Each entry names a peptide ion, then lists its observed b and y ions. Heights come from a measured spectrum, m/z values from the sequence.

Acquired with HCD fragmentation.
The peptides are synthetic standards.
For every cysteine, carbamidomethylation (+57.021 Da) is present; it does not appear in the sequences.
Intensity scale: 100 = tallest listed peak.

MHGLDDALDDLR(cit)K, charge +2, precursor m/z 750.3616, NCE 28
147.1128	17	y1
269.1067	100	b2
304.1979	7	y2
326.1281	22	b3
417.2820	7	y3
439.2122	11	b4
532.3090	7	y4
542.2242	5	b10²⁺
554.2391	8	b5
647.3359	3	y5
669.2661	8	b6
684.8413	42	y12²⁺
740.3032	9	b7
760.4199	3	y6
831.4570	6	y7
853.3873	9	b8
946.4840	6	y8
968.4142	9	b9
1061.5110	8	y9
1083.4412	19	b10
1174.5950	4	y10
1196.5253	18	b11
1231.6165	38	y11
1353.6104	1	b12

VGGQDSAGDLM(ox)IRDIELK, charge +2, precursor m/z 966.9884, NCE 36
147.1128	67	y1
157.0972	39	b2
214.1186	15	b3
260.1969	100	y2
342.1772	26	b4
389.2395	26	y3
457.2041	33	b5
502.3235	37	y4
544.2361	7	b6
615.2733	8	b7
617.3505	8	y5
716.3303	6	b14²⁺
738.8900	13	y13²⁺
773.4516	39	y6
886.5356	33	y7
888.9435	6	y16²⁺
917.4542	20	y17²⁺
1033.5710	15	y8
1146.6552	18	y9
1318.7035	44	y11
1389.7406	15	y12
1431.6533	13	b14
1476.7727	20	y13

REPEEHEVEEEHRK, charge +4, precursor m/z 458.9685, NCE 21
147.1128	2	y1
220.6400	27	y3²⁺
285.1613	45	y4²⁺
286.1510	13	b2
303.2139	3	y2
349.6826	22	y5²⁺
389.6776	28	b6²⁺
398.1950	30	y9³⁺
440.2728	7	y3
441.2092	100	y10³⁺
454.1989	21	b7²⁺
463.7382	21	y7²⁺
503.7331	8	b8²⁺
512.2463	61	b4
516.5743	27	y12³⁺
528.2595	40	y8²⁺
562.9204	12	b13³⁺
568.2543	30	b9²⁺
596.7889	17	y9²⁺
632.7756	55	b10²⁺
641.2889	13	b5
661.3102	4	y10²⁺
697.2969	19	b11²⁺

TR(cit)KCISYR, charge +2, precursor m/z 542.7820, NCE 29
175.1190	5	y1
259.1401	14	b2
338.1823	2	y2
387.2350	1	b3
413.7156	42	y6²⁺
425.2143	12	y3
492.2582	6	y7²⁺
538.2984	14	y4
547.2657	2	b4
660.3497	1	b5
698.3290	52	y5
826.4240	100	y6

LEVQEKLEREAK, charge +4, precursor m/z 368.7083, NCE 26
147.1128	16	y1
218.1499	32	y2
243.1339	23	b2
252.1505	4	y4²⁺
316.6718	4	y5²⁺
347.1925	1	y3
364.2029	1	b6²⁺
373.2138	21	y6²⁺
377.5436	9	y9³⁺
410.5665	97	y10³⁺
437.2613	34	y7²⁺
442.5735	2	b11³⁺
453.5807	23	y11³⁺
470.2609	7	b4
501.7826	77	y8²⁺
503.2936	6	y4
565.8118	100	y9²⁺
599.3035	5	b5
615.3461	19	y10²⁺
632.3362	14	y5
727.3985	6	b6
745.4203	20	y6
873.5153	8	y7
1002.5579	1	y8

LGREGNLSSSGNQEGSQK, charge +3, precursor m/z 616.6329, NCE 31
147.1128	14	y1
275.1714	8	y2
314.1641	11	b6²⁺
327.2139	6	b3
338.6667	1	y6²⁺
362.2034	25	y3
370.7061	20	b7²⁺
395.6881	5	y7²⁺
414.2221	23	b8²⁺
419.2249	53	y4
424.1989	3	y8²⁺
456.2565	3	b4
457.7382	5	b9²⁺
467.7149	11	y9²⁺
511.2309	8	y10²⁺
513.2780	3	b5
548.2675	47	y5
554.7469	3	y11²⁺
586.7864	6	b12²⁺
611.2889	5	y12²⁺
627.3209	100	b6
650.8157	9	b13²⁺
676.3260	24	y6
715.3369	9	b14²⁺
740.4050	67	b7
790.3690	31	y7
827.4370	42	b8
847.3904	74	y8
867.9037	5	y17²⁺
914.4690	20	b9
934.4225	60	y9
1001.5010	8	b10
1021.4545	77	y10
1058.5225	9	b11
1108.4866	25	y11
1172.5654	5	b12

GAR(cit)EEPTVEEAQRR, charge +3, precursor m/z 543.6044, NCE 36
129.0659	8	b2
175.1190	9	y1
265.6615	2	y4²⁺
286.1510	3	b3
330.1828	5	y5²⁺
394.7041	4	y6²⁺
444.2383	4	y7²⁺
494.7621	6	y8²⁺
530.3157	3	y4
543.2885	100	y9²⁺
607.8098	30	y10²⁺
659.3583	3	y5
672.3311	61	y11²⁺
788.4009	2	y6
887.4694	1	y7
1085.5698	1	y9

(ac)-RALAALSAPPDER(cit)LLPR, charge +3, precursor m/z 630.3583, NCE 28
272.1717	10	y2
319.7029	3	b6²⁺
363.2189	5	b7²⁺
385.2558	4	y3
454.2773	5	b4
498.3398	5	y4
498.7773	5	y8²⁺
525.3143	20	b5
547.3036	100	y9²⁺
582.8222	1	y10²⁺
638.3984	13	b6
655.4250	3	y5
725.4304	18	b7
784.4676	3	y6
796.4676	75	b8
899.4945	2	y7
996.5472	22	y8
1093.6000	23	y9

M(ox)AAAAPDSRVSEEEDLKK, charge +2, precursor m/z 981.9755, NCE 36
147.1128	28	y1
219.0798	100	b2
275.2078	100	y2
290.1169	76	b3
361.1540	72	b4
388.2918	58	y3
432.1911	28	b5
503.3188	20	y4
660.3437	20	y11²⁺
766.3835	7	y13²⁺
788.3332	5	b15²⁺
801.9021	7	y14²⁺
837.4207	5	y15²⁺
908.4578	8	y17²⁺
1319.6802	24	y11
1531.7599	22	y13
1575.6592	28	b15

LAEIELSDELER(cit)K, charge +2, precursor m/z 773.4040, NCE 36
147.1128	13	y1
185.1284	100	b2
304.1979	19	y2
314.1711	96	b3
427.2551	10	b4
433.2405	9	y3
546.3246	6	y4
556.2977	7	b5
675.3672	6	y5
790.3941	4	y6
877.4261	13	y7
990.5102	8	y8
1119.5529	6	y9
1232.6368	2	y10